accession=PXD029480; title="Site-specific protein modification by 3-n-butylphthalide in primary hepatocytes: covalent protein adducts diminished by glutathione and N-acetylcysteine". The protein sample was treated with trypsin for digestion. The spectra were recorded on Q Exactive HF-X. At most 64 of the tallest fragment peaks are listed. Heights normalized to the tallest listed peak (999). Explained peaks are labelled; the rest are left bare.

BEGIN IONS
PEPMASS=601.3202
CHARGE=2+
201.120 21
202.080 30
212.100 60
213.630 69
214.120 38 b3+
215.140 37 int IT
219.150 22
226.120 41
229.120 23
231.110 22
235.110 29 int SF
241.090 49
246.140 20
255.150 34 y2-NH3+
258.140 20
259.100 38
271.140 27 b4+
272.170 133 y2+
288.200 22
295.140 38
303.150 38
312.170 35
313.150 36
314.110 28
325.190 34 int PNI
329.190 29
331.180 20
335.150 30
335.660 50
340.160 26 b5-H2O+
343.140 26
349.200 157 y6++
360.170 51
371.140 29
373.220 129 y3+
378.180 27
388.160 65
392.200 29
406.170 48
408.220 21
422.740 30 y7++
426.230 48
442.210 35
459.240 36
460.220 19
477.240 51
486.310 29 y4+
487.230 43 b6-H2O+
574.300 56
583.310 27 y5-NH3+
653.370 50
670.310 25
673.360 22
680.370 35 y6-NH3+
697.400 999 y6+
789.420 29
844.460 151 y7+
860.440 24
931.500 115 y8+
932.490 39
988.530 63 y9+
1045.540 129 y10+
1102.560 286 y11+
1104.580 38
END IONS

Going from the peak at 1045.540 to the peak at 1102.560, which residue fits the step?
Between the peaks lies a gap of 57.020, matching glycine (G), for which the residue mass is 57.021.

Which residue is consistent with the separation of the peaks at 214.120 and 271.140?
The residue matching the gap of 57.020 is glycine (G), residue mass 57.021.

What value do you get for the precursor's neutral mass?
Taking the proton mass 1.00728 off the m/z and then multiplying by 2 gives 1200.626 Da.

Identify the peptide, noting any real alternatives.
VGGGSFPNITPR (confident, 99%)

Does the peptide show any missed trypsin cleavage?
It has none.

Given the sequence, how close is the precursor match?
Calculation gives m/z 601.3198, hence an error of +0.6 ppm.